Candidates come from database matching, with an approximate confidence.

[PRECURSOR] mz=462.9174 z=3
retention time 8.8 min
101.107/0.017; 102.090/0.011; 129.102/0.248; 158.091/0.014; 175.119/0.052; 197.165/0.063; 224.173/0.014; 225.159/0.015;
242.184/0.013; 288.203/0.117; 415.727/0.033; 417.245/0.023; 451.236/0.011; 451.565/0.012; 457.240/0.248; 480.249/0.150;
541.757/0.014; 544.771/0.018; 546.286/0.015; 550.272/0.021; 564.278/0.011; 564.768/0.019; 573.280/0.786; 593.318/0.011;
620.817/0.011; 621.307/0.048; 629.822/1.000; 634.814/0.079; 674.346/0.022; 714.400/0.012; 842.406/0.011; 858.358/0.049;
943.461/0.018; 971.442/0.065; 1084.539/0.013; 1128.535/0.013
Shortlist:
- KLGEERQEELR (0.99)
Monoisotopic mass: 1385.7263 Da; Error: +2.9 ppm; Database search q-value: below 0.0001; Protein match: Translation initiation factor IF-2 (infB, B2UQQ3); Taxon: Akkermansia muciniphila; Residues the ladder does not order: none
Peak identities: [(175.119, "y1"), (288.203, "y2"), (417.245, "y3"), (546.286, "y4"), (674.346, "y5"), (415.727, "y6^2"), (480.249, "y7^2"), (544.771, "y8^2"), (573.280, "y9^2"), (629.822, "y10^2"), (242.184, "b2"), (550.272, "b9^2"), (158.091, "y1-NH3"), (1128.535, "y9-NH3"), (564.278, "y9-H2O^2"), (564.768, "y9-NH3^2"), (620.817, "y10-H2O^2"), (621.307, "y10-NH3^2"), (224.173, "b2-H2O"), (225.159, "b2-NH3"), (541.757, "b9-NH3^2"), (101.107, "a1"), (457.240, "precursor-NH3^3")]

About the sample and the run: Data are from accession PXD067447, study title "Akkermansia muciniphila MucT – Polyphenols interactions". The sample under study is from Akkermansia muciniphila ATCC BAA-835. Experimental condition: strain: MucT (ATCC BAA-835); material: cells; medium: basal medium; treatment: vehicle control; time: 12 h. The sample was digested using trypsin. Mass spectrometer: Orbitrap Exploris 480. Fragmentation method: HCD.